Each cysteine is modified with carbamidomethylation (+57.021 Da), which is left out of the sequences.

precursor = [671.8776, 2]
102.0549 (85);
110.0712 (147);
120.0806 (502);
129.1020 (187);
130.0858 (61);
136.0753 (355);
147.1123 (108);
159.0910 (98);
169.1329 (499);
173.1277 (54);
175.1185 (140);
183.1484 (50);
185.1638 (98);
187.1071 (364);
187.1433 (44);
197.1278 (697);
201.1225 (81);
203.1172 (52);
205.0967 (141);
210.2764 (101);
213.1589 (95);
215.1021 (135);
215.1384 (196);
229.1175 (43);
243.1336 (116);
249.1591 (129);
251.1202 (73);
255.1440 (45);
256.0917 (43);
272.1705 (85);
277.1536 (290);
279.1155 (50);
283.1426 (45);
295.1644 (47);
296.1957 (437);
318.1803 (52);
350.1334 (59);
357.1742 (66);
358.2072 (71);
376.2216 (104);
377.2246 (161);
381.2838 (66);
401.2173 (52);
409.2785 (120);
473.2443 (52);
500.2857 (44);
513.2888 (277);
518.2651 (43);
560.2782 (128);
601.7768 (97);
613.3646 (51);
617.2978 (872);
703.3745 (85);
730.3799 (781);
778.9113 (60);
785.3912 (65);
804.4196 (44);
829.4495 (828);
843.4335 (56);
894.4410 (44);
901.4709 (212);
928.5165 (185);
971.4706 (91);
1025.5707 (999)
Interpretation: FGIPVVLGSSNPR
Confidence in the match: secure
Mods: none
Explained intensity: 62%
Bonds covered: 10 of 12
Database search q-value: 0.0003
Labelled peaks:
102.0549 (85) ?;
110.0712 (147) ?;
120.0806 (502) imm. F;
129.1020 (187) ?;
130.0858 (61) ?;
136.0753 (355) ?;
147.1123 (108) ?;
159.0910 (98) ?;
169.1329 (499) internal-PV-CO;
173.1277 (54) ?;
175.1185 (140) y1;
183.1484 (50) ?;
185.1638 (98) internal-VL-CO;
187.1071 (364) ?;
187.1433 (44) ?;
197.1278 (697) internal-PV;
201.1225 (81) ?;
203.1172 (52) ?;
205.0967 (141) b2;
210.2764 (101) ?;
213.1589 (95) internal-VL;
215.1021 (135) ?;
215.1384 (196) ?;
229.1175 (43) ?;
243.1336 (116) ?;
249.1591 (129) ?;
251.1202 (73) ?;
255.1440 (45) y2-NH3;
256.0917 (43) ?;
272.1705 (85) y2;
277.1536 (290) ?;
279.1155 (50) ?;
283.1426 (45) ?;
295.1644 (47) ?;
296.1957 (437) internal-PVV;
318.1803 (52) b3;
350.1334 (59) ?;
357.1742 (66) ?;
358.2072 (71) ?;
376.2216 (104) ?;
377.2246 (161) ?;
381.2838 (66) ?;
401.2173 (52) ?;
409.2785 (120) internal-IPVV;
473.2443 (52) y4;
500.2857 (44) ?;
513.2888 (277) y10(2+);
518.2651 (43) ?;
560.2782 (128) y5;
601.7768 (97) ?;
613.3646 (51) b6;
617.2978 (872) y6;
703.3745 (85) ?;
730.3799 (781) y7;
778.9113 (60) ?;
785.3912 (65) ?;
804.4196 (44) ?;
829.4495 (828) y8;
843.4335 (56) ?;
894.4410 (44) ?;
901.4709 (212) ?;
928.5165 (185) y9;
971.4706 (91) ?;
1025.5707 (999) y10

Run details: The specimen is from Actinia fragacea. Experimental condition: material: nematocysts; extract: SDT buffer protein extract, trypsin digest. Peptides were generated by digestion with trypsin. Instrument = Q Exactive HF.